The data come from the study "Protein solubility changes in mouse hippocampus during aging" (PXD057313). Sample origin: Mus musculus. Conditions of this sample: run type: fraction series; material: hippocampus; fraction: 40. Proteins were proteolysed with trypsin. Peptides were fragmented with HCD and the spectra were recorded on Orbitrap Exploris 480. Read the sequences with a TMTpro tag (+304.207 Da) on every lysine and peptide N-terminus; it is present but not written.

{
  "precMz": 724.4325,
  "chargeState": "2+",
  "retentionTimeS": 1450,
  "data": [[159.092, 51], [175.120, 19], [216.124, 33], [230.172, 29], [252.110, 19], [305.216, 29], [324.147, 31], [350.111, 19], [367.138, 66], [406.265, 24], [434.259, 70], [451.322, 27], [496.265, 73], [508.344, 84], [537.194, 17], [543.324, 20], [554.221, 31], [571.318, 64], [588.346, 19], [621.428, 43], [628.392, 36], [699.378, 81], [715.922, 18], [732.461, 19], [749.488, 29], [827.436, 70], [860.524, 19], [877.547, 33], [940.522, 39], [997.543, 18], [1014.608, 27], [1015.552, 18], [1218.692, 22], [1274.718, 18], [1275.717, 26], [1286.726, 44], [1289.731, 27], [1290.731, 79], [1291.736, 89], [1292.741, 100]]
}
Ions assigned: 451.322 is y1, 508.344 is y2, 621.428 is y3, 749.488 is y4, 877.547 is y5, 1014.608 is y6, 434.259 is b1, 571.318 is b2, 699.378 is b3, 827.436 is b4, 940.522 is b5, 997.543 is b6, 732.461 is y4-NH3, 860.524 is y5-NH3, 406.265 is a1, 543.324 is a2, 715.922 is prec-NH3++, 305.216 is cleaved tag
Possible identities:
  EHQQLGK (99%)
Modifications: only the fixed ones
Chemical formula: C51[13C]14H108N14[15N]4O18
Precursor error: +4.4 ppm
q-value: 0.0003
Residues the ladder does not order: none